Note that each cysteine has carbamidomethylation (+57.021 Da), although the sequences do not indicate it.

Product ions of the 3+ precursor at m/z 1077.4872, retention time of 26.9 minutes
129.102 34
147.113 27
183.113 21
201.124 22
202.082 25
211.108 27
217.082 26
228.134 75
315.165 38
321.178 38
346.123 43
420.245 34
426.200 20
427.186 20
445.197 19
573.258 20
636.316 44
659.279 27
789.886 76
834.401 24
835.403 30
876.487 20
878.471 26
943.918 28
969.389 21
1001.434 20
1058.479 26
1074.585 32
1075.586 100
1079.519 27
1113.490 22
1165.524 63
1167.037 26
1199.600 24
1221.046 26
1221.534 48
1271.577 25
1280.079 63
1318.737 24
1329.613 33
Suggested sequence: LNSEEVTQSQLDSCTSHDGHQQLSEVSSK (highly likely, 90%)
PTMs: only the fixed ones; Molecular formula: C129H208N40O55S; Calculated mass: 3229.4429 Da; Mass error: -1.0 ppm; Bonds covered: 13 of 28; From protein: Trimethylguanosine synthase (TGS1, Q96RS0); Protein's organism: Homo sapiens; Measured neutral mass: 3229.440 Da; Residues whose order the peaks leave open: L1-N2, T7-Q8, S9-L11, S13-D18, G19-H20, Q21-L23, S24-E25
Ions assigned:
- y1-H2O, 129.102
- y1, 147.113
- internal-VT-H2O, 183.113
- internal-VT, 201.124
- internal-NS, 202.082
- b2-NH3, 211.108
- internal-SE, 217.082
- b2, 228.134
- b3, 315.165
- y3, 321.178
- internal-SEE, 346.123
- y4, 420.245
- b4-H2O, 426.200
- b4-NH3, 427.186
- internal-SEEV, 445.197
- b5, 573.258
- y6, 636.316
- y17^2, 943.918
- y18^2, 1001.434
- b20^2, 1113.490
- y21^2, 1165.524
- y11, 1199.600
- y22-NH3^2, 1221.046
- y23-NH3^2, 1271.577
- y23^2, 1280.079
- y24^2, 1329.613

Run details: The sample derives from Homo sapiens. MS2 fragmentation method: HCD.